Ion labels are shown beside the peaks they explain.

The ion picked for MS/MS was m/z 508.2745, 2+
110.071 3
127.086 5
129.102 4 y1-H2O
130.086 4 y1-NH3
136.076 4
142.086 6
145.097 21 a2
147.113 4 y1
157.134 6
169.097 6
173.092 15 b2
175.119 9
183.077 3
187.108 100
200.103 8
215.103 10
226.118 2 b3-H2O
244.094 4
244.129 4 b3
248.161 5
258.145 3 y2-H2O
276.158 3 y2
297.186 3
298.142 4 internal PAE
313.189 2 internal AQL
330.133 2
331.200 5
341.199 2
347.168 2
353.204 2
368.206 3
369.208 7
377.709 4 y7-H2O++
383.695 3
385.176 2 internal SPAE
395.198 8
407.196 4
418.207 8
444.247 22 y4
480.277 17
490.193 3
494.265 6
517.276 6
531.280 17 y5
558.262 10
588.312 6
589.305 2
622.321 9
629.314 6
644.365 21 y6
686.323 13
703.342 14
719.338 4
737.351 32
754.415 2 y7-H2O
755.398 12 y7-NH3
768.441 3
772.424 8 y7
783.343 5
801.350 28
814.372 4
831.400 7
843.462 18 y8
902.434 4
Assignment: TAAQLSPAEK
Probability: 0.99
Modified residues: none; Precursor error: -0.1 ppm; Explained intensity: 30%; Cleavages seen: 7 of 9; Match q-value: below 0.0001; Source protein: dITP/XTP pyrophosphatase (Rv1341, P9WMR7); Taxon: Mycobacterium tuberculosis
Likely also present: DVDGAYM(+15.99)TK, 2+, precursor 508.22. Ions: 215.10: b2; 248.16: y2; 330.13: b3; 395.20: y3; 558.26: y4; 686.32: y6; 801.35: y7

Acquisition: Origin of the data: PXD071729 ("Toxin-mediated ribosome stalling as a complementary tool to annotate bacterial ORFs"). Sampled organism(s): Mycobacterium tuberculosis H37Rv. Digestion: trypsin. For these measurements the instrument was Orbitrap Eclipse.